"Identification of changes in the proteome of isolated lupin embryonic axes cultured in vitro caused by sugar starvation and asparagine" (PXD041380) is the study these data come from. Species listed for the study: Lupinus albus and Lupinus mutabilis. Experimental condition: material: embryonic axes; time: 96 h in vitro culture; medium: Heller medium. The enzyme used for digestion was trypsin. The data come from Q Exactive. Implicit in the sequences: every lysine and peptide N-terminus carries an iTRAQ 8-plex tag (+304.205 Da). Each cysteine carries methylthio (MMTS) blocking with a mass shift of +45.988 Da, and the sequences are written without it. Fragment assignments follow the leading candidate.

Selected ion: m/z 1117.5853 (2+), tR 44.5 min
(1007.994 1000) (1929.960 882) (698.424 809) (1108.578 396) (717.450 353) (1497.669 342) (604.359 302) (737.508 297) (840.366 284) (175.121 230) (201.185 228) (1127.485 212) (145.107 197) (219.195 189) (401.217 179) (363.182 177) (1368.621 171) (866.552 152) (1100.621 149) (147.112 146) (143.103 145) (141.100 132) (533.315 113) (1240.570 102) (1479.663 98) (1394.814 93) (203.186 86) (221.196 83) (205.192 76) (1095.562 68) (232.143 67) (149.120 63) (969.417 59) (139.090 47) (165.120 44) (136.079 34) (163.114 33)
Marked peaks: 1108.578 -> parent-H2O++, 1497.669 -> y13+, 737.508 -> b1+, 840.366 -> y7+, 175.121 -> y1+, 1127.485 -> y10+, 363.182 -> y3+, 1368.621 -> y12+, 866.552 -> b2+, 1240.570 -> y11+, 1479.663 -> y13-H2O+, 1394.814 -> b7+, 232.143 -> y2+, 969.417 -> y8+
Ranking:
  KEQLGTEGYQEMGR (99%)
Modified residues: only the fixed ones
Formula: C81[13C]14H156N26[15N]2O31S
Error: -2.8 ppm
Matched intensity: 33%
Cleavages seen: 9 of 13
From protein: Protein SLE3 (Lalb_Chr07g0192351, A0A6A4QAS6)
Position in protein: 49-62
Order not fixed by the main ion series: G5-T6, G8-E11